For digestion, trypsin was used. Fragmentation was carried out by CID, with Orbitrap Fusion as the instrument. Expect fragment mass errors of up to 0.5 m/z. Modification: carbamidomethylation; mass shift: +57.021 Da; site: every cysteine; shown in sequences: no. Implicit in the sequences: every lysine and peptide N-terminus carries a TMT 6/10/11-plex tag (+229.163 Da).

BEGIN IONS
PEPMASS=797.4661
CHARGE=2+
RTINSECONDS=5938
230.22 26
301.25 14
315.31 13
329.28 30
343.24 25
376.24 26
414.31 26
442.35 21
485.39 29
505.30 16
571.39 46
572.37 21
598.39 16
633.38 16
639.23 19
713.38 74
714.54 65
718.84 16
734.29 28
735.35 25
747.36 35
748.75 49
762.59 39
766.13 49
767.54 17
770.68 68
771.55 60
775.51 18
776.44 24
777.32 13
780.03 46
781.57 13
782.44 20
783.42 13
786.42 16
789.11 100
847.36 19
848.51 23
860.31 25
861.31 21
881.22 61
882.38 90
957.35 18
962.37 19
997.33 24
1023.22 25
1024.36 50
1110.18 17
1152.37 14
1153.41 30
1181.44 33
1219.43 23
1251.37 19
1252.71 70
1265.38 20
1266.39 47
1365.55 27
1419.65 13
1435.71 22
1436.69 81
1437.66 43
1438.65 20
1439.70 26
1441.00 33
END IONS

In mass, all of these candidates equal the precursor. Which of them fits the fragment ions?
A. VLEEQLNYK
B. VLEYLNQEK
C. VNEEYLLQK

Pick B, VLEYLNQEK. Count of matched b and y ions: 9 for A, 13 for B and 5 for C.

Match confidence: very high
Peaks accounted for: a1 at 301.25 | b1 at 329.28 | y1 at 376.24 | a2 at 414.31 | b2 at 442.35 | y2 at 505.30 | b3 at 571.39 | b3 M+1 at 572.37 | y3 at 633.38 | b4 at 734.29 | y4 at 747.36 | b5 at 847.36 | y5 at 860.31 | y7 at 1152.37